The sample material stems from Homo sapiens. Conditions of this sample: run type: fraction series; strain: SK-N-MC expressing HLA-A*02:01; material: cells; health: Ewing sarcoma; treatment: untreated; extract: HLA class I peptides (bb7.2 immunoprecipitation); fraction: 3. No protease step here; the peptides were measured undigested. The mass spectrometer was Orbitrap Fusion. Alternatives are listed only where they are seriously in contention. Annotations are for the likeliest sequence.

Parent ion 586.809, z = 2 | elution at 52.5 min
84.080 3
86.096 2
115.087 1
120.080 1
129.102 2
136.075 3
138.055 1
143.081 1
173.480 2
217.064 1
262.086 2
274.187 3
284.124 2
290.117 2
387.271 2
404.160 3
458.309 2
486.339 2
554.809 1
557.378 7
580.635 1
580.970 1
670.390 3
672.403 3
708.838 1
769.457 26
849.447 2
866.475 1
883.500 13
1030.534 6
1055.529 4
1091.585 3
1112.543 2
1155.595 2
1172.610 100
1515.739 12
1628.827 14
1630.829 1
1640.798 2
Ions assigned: 86.096 imm L/I, 115.087 a2, 143.081 b2, 274.187 y2, 284.124 internal-PDA, 290.117 b3, 387.271 y3, 404.160 b4, 486.339 y4, 554.809 precursor-CH4SO²⁺, 557.378 y5, 672.403 y6, 769.457 y7, 866.475 y8-NH3, 883.500 y8, 1030.534 y9, 1055.529 b10, 1172.610 precursor
What it could be:
1) AAM[Oxidation]NPDAVLRV | 0.99
Modifications: oxidation on M3
Monoisotopic mass: 1171.6019 Da
Backbone bonds with an ion: 9 of 10
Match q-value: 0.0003
From protein: 3'(2'),5'-bisphosphate nucleotidase 1 (BPNT1, O95861)
Organism: Homo sapiens
Precursor neutral mass: 1171.603 Da
Stretches of unproven order: none